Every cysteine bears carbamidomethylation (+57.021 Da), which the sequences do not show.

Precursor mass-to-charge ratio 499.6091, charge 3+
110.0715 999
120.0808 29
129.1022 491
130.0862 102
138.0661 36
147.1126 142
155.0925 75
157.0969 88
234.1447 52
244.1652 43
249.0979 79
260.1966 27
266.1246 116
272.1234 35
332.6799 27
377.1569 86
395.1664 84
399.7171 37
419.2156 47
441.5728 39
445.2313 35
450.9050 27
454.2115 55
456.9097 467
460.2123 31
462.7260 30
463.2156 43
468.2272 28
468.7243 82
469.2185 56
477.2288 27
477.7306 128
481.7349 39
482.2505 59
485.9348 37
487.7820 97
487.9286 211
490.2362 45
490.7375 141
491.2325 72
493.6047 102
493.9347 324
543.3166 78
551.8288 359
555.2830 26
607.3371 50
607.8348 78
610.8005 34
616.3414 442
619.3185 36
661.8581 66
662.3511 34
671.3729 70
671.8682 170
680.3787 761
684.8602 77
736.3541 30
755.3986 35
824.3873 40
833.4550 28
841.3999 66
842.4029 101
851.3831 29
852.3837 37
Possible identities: {"HQEIRAMRSQLK": "99%"}
Mods: none; Theoretical neutral mass: 1495.8042 Da; Precursor mass error: +0.9 ppm; Intensity explained: 57%; Backbone bonds with an ion: 7 of 11; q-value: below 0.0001; Source protein: Spectrin alpha chain, non-erythrocytic 1 (SPTAN1, Q13813); Residues: 2252-2263
Annotation: y1+ +K (147.1126); y2+ +L (260.1966); y9++ (551.8288); y11++ +QE (680.3787); b2+ +HQ (266.1246); b3+ +E (395.1664); b5++ +IR (332.6799); b9++ (555.2830); b10++ +Q (619.3185); y1-H2O+ (129.1022); y1-NH3+ (130.0862); y9-NH3++ (543.3166); y10-NH3++ (607.8348); y11-H2O++ (671.3729); y11-NH3++ (671.8682); b2-NH3+ (249.0979); b3-H2O+ (377.1569); b4-H2O+ (490.2362); b10-NH3++ (610.8005); precursor-H2O+++ (493.6047); precursor-NH3+++ (493.9347); imm H (110.0715)

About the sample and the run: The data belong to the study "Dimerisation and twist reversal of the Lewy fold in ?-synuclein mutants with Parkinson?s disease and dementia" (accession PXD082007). The sample is from Homo sapiens. Conditions of this sample: material: brain; extract: sarkosyl-insoluble fraction; clinical group: Parkinson's disease; method: label-free LC-MS/MS, Q Exactive Plus. The peptides come from proteins digested with trypsin. Which fragmentation method? HCD.